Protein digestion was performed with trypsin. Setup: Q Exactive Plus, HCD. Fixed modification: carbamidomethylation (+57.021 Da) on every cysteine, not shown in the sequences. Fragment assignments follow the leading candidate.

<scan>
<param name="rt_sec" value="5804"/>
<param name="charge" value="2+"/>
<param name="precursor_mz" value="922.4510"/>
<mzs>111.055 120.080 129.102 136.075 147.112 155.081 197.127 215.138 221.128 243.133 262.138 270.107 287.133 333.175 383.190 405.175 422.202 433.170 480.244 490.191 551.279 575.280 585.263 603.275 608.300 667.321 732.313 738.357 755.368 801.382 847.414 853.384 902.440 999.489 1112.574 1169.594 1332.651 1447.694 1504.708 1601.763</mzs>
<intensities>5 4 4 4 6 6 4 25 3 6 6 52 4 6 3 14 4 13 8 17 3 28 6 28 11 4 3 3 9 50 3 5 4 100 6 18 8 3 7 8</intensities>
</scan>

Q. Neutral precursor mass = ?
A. It is 1842.887 Da, since (m/z − 1.00728) × 2 gives that value.

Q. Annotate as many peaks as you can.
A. [(147.11, "y1 +K"), (262.14, "y2 +D"), (333.18, "y3 +A"), (480.24, "y4 +F"), (551.28, "y5 +A"), (608.30, "y6 +G"), (755.37, "y7 +F"), (902.44, "y8 +F"), (999.49, "y9 +P"), (1112.57, "y10 +L"), (1169.59, "y11 +G"), (1332.65, "y12 +Y"), (1447.69, "y13 +D"), (1504.71, "y14 +G"), (1601.76, "y15 +P"), (801.38, "y15(2+)"), (243.13, "b2 +EI"), (732.31, "b7"), (129.10, "y1-18"), (215.14, "a2"), (155.08, "internal PG"), (270.11, "internal PGD"), (383.19, "internal IPGD"), (405.18, "internal AFAD"), (433.17, "internal PGDY"), (490.19, "internal PGDYG"), (603.28, "internal PGDYGL"), (667.32, "internal PFFGAF"), (120.08, "F immonium"), (136.08, "Y immonium")]

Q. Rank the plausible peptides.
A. EIPGDYGLPFFGAFADK
Match probability: 0.99

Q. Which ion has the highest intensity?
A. The ion y9 accounts for m/z 999.489: the last 9 residues (PFFGAFADK), charge 1+.

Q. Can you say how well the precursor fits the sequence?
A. Error in ppm: +2.5 (calculated m/z 922.4487).

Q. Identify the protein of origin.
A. Allene oxide synthase (AXG93_1748s1120, A0A176VJS1), residues 85 to 101; number of other genes with the same peptide: 1.